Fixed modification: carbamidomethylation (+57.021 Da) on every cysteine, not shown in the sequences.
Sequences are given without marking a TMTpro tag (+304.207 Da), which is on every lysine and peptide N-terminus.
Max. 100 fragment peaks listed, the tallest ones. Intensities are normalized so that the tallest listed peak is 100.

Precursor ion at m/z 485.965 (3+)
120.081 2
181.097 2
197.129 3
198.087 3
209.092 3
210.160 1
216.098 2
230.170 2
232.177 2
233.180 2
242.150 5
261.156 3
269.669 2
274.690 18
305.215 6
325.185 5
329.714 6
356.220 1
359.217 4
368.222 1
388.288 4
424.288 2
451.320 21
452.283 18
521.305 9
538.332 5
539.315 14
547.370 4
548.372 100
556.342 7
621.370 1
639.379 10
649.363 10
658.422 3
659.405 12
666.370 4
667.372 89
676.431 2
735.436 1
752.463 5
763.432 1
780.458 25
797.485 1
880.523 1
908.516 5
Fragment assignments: {"Imm-F": 120.081, "int SQ-18": 198.087, "int SQ": 216.098, "int QI": 242.150, "y2^2": 274.690, "whole tag": 305.215, "a1": 424.288, "y1": 451.320, "b1": 452.283, "b2-18": 521.305, "b2": 539.315, "y2": 548.372, "a3": 639.379, "b3-18": 649.363, "y3-18": 658.422, "y3-17": 659.405, "b3": 667.372, "y3": 676.431, "a4": 752.463, "b4-17": 763.432, "b4": 780.458, "a5": 880.523, "b5": 908.516}
Proposed peptide: FSQIQPK - 99%
PTMs: only the fixed ones; Chemical formula: C55[13C]14H112N12[15N]4O17; Calculated mass: 1454.8742 Da; Intensity explained: 85%; Bonds covered: 6 of 6; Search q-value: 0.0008; Source protein: Acetoacetyl-CoA synthetase (Aacs, Q9D2R0); Residues: 196-202; Taxon: Mus musculus; Neutral mass: 1454.873 Da

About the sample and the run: The sample analysed here came from Mus musculus. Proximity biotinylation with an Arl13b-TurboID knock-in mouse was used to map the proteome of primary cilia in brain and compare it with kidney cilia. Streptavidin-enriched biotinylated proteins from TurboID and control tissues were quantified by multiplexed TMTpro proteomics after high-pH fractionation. Recorded for this sample: extract: streptavidin-enriched biotinylated proteins; fraction: fraction 9. Enzyme: trypsin. Acquired with HCD fragmentation.